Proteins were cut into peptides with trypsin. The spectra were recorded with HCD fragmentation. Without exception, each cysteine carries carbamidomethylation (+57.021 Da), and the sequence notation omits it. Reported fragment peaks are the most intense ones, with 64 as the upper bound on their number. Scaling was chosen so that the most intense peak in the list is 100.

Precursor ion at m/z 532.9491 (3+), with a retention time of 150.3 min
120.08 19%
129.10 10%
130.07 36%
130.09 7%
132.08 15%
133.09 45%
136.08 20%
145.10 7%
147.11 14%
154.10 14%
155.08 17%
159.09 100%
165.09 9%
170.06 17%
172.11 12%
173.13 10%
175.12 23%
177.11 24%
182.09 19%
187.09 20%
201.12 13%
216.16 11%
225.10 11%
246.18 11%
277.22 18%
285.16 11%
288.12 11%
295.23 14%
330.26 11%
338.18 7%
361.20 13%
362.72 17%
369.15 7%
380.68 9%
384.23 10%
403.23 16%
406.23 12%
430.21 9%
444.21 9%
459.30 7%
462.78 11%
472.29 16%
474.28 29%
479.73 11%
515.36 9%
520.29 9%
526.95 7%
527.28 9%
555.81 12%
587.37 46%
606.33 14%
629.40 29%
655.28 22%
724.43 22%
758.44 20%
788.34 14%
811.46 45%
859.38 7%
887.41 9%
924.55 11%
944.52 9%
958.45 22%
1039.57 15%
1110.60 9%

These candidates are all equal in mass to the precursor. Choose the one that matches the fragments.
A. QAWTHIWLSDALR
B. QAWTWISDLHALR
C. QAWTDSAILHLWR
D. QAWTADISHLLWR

D, sequence QAWTADISHLLWR. For the b and y ions, the match counts are 4 for A, 4 for B, 8 for C and 15 for D.

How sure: confident
Assigned peaks: 175.12 y1; 361.20 y2; 474.28 y3; 587.37 y4; 724.43 y5; 362.72 y5(2+); 811.46 y6; 406.23 y6(2+); 924.55 y7; 462.78 y7(2+); 1039.57 y8; 520.29 y8(2+); 1110.60 y9; 555.81 y9(2+); 606.33 y10(2+); 182.09 b2-H2O; 655.28 b6-H2O; 172.11 a2; 526.95 precursor-H2O(3+); 527.28 precursor-NH3(3+); 173.13 internal IS-CO; 201.12 internal IS; 225.10 internal SH; 288.12 internal TAD; 338.18 internal ISH; 430.21 internal AWTA; 159.09 immonium W
Likely interfering peptide: YM(ox)HSGPVVAMVWEGLNVVK, 4+, precursor 533.77. Ions: 147.11 y1; 246.18 y2; 459.30 y4; 629.40 y6; 758.44 y7; 788.34 b7; 887.41 b8; 944.52 y8; 958.45 b9